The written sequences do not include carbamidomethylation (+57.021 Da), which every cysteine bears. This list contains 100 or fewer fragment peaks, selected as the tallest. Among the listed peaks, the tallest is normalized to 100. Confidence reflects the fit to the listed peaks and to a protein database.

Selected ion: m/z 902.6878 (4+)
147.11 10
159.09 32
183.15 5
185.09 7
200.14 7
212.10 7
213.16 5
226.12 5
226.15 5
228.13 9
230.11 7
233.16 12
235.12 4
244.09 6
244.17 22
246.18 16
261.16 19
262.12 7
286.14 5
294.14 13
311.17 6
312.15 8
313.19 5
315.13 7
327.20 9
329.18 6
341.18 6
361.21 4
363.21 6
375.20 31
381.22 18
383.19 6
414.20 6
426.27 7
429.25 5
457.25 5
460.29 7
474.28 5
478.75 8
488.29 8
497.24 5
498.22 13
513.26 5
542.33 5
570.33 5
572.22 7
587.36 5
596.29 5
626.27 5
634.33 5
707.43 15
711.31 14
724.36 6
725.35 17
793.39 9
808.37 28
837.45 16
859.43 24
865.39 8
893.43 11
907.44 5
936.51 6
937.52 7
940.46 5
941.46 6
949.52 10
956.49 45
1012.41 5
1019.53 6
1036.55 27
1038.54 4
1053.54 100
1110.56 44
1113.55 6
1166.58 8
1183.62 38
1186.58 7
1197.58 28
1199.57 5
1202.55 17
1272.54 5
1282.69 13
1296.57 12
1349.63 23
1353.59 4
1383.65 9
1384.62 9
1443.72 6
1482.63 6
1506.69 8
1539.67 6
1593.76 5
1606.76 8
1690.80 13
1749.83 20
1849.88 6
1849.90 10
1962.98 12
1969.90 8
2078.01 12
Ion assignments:
147.11 y1
246.18 y2
361.21 y3
634.33 y5
859.43 y7
956.49 y8
478.75 y8++
1053.54 y9
1110.56 y10
1197.58 y11
261.16 b2
375.20 b3
488.29 b4
587.36 b5
1969.90 b18
570.33 b5-NH3
233.16 a2
460.29 a4
286.14 internal VGE
327.20 internal NLV
383.19 internal VGEP
711.31 internal PPQCID
159.09 W immonium
Ranked matches:
* LFNLVGEPSIHCTSNDGQVGVWSGPPPQCIDVK (prob. 0.90)
PTMs: only the fixed ones
Elemental formula: C158H243N43O50S2
Monoisotopic mass: 3606.7235 Da
Precursor mass error: -0.4 ppm
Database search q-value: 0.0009
From protein: Complement component receptor 1-like protein (Cr1l, A0A9J7G080)
Measured neutral mass: 3606.722 Da

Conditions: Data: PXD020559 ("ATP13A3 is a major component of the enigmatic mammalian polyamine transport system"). Organism: Cricetulus griseus. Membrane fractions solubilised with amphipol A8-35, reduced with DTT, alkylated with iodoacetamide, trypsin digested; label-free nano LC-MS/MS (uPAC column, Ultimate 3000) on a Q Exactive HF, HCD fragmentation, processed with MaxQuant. Conditions of this sample: strain: CHO cells; material: cells; extract: membrane fraction. Protein digestion was performed with trypsin. Spectra were acquired on Q Exactive HF. Fragment m/z values are singly charged equivalents where a charge could be assigned, and as recorded otherwise.